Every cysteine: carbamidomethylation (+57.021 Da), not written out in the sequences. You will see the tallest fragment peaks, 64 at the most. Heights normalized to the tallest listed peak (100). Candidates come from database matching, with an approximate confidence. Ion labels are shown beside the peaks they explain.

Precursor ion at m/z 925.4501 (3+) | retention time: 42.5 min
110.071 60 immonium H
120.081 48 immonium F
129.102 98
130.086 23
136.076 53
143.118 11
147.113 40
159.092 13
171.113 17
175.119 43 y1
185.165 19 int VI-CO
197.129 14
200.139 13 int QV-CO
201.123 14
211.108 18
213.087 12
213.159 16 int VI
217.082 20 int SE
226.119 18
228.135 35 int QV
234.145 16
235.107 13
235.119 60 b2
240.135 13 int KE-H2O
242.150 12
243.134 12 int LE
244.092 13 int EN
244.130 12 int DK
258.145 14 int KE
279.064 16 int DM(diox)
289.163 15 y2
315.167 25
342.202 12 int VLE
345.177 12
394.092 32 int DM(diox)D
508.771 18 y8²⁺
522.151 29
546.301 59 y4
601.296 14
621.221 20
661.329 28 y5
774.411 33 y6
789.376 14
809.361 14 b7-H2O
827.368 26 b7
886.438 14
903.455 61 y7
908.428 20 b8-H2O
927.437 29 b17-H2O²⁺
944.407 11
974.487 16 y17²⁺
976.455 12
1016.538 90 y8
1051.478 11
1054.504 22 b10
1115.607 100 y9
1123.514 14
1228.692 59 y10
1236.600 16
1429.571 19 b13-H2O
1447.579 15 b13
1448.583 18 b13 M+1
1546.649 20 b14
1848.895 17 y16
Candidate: HPSEFTQVGADM(diox)DVIVLEIDKENR
Certainty: strong
PTMs: dioxidation on M12
Elemental formula: C118H188N32O43S
Theoretical neutral mass: 2773.3229 Da
Bond coverage: 14 of 23
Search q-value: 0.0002

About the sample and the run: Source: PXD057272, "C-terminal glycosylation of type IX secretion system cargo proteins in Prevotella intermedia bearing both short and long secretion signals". Taxon: Prevotella intermedia ATCC 25611 = DSM 20706. Sample conditions: strain: ATCC 25611; medium: brain-heart infusion and tryptic soy broth with hemin, vitamin K and cysteine; time: 24 h growth. Enzymatic digestion was performed using trypsin. Spectra were acquired on Orbitrap Fusion Lumos.